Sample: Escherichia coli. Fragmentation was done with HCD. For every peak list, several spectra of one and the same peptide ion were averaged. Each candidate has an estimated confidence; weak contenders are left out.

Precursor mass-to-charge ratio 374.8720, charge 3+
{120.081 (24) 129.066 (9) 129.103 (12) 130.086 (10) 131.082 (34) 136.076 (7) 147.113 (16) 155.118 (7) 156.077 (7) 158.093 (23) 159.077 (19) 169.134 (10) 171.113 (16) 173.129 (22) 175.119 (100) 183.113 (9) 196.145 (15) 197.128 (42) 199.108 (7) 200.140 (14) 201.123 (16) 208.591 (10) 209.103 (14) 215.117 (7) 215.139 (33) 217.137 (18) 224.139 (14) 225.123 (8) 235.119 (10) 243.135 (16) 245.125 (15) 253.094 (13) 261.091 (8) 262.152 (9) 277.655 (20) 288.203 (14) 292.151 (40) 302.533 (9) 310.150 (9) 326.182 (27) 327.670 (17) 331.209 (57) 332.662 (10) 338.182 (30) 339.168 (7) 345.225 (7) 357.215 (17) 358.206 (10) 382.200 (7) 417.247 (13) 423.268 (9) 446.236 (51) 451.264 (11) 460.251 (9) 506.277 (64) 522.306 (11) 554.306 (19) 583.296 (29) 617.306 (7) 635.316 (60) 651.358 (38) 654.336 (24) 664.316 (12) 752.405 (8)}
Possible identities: {"QLNIAHDVGR": 0.99}
Molecular formula: C47H79N17O15; Explained intensity: 35%; Taxon: Escherichia coli; Residues whose order the peaks leave open: Q1-I4, V8-G9
Matched peaks: y1-NH3 158.093 | y1 175.119 | y2-NH3 215.117 | b2-H2O 224.139 | b2-NH3 225.123 | y5^2 292.151 | y6^2 327.670 | y3 331.209 | b3-H2O 338.182 | b3-NH3 339.168 | y4 446.236 | b4-H2O 451.264 | b5-H2O 522.306 | y5 583.296 | y6 654.336